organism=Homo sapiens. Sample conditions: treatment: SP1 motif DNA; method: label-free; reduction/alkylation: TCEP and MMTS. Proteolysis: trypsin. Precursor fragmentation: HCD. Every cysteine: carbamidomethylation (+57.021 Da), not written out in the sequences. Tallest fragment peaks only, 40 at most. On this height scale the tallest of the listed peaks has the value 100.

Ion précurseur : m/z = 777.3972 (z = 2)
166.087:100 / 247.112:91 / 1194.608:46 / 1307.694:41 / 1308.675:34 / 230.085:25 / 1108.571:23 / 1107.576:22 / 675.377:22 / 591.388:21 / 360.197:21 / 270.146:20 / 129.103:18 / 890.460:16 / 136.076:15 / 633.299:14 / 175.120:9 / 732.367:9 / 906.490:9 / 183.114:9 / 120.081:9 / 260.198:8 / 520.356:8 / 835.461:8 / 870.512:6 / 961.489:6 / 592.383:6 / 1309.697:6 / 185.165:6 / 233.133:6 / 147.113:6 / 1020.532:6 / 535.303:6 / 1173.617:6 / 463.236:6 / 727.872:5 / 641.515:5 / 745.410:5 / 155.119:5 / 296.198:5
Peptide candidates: {"VM(ox)ISSNAEDAFLIK": "very high, 99%"}
Calculated mass: 1552.7807 Da
Precursor error: -0.5 ppm
Neutral mass: 1552.780 Da
Residues whose order the peaks leave open: E8-D9, F11-L12
Peak assignments: imm. F at 120.081, y1-H2O at 129.103, y1 at 147.113, b2-CH4SO at 183.114, b2 at 247.112, y2 at 260.198, b3-CH4SO at 296.198, b3 at 360.197, y4 at 520.356, y5 at 591.388, y13 2+ at 727.872, y7 at 835.461, y8 at 906.490, y9 at 1020.532, y10 at 1107.576, y10 isotope at 1108.571, y11 at 1194.608, y12 at 1307.694